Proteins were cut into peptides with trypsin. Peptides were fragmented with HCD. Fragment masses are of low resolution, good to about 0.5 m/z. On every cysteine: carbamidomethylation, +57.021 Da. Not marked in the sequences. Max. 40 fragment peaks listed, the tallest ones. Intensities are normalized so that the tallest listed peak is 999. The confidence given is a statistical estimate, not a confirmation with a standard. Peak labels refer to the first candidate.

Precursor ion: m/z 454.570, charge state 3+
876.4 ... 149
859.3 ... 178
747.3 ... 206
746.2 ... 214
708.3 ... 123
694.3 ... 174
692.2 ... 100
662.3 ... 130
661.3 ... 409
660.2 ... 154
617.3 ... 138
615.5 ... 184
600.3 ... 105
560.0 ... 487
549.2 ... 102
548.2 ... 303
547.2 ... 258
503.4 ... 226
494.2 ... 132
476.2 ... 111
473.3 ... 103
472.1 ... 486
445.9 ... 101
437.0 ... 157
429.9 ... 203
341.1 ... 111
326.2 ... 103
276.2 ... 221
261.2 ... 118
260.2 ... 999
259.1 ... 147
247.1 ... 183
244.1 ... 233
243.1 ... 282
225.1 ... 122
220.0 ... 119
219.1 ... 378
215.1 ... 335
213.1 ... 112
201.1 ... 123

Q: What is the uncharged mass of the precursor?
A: Neutral mass = 3 × (m/z − 1.00728) = 1360.688 Da.

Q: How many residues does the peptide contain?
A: 12 amino acid residues.

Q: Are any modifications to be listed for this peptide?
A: Modifications to report: none.

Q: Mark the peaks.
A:
- y2, 260.2
- y9^2, 560.0
- y4, 472.1
- y2-NH3, 243.1
- y8^2, 503.4
- y10-H2O^2 or b6, 615.5
- y7, 876.4
- b9^2 or y8-H2O^2, 494.2
- y5, 600.3
- y4 isotope, 473.3
- b8^2, 445.9

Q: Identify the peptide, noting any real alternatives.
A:
1. GGELEEFKPDIK (0.99)